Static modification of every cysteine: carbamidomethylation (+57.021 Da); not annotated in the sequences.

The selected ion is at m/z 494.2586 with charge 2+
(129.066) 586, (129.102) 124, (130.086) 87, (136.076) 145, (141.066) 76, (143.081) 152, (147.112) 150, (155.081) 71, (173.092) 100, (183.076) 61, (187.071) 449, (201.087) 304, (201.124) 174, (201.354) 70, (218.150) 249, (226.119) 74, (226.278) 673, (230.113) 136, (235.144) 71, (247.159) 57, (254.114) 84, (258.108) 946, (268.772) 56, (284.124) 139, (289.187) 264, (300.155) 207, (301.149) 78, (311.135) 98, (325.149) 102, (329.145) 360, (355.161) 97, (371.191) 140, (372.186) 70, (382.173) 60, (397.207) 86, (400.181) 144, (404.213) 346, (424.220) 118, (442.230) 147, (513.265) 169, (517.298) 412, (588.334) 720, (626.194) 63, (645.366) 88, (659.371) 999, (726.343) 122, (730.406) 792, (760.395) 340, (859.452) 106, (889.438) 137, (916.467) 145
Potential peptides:
- AGEAAALDAAK: firm
Mods: none | Formula: C41H70N12O16 | Monoisotopic mass: 986.5033 Da | Mass error: -0.6 ppm | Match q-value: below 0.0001 | From protein: Uncharacterized protein (CHLRE_18g749797v5, A0A2K3CNK3) | Protein's organism: Chlamydomonas reinhardtii | Order taken from the database: none
Labelled peaks:
b(2) 129.066
y(1)-H2O 129.102
y(1)-NH3 130.086
internal-AA 143.081
y(1) 147.112
internal-EA-CO 173.092
internal-EA-H2O 183.076
internal-GE 187.071
internal-EA 201.087
y(2)-NH3 201.124
y(2) 218.150
a(3) 230.113
b(3) 258.108
y(3) 289.187
internal-ALD 300.155
a(4) 301.149
b(4)-H2O 311.135
b(4) 329.145
internal-AALD 371.191
a(5) 372.186
b(5)-H2O 382.173
b(5) 400.181
y(4) 404.213
y(5) 517.298
y(6) 588.334
y(7) 659.371
y(8) 730.406
y(9) 859.452
y(10) 916.467

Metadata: The study's record names Synechocystis sp. PCC 6803 and Chlamydomonas reinhardtii. Sample conditions: extract: co-immunoprecipitation eluate, in-gel trypsin digest. The digesting enzyme was trypsin. The fragmentation method was HCD.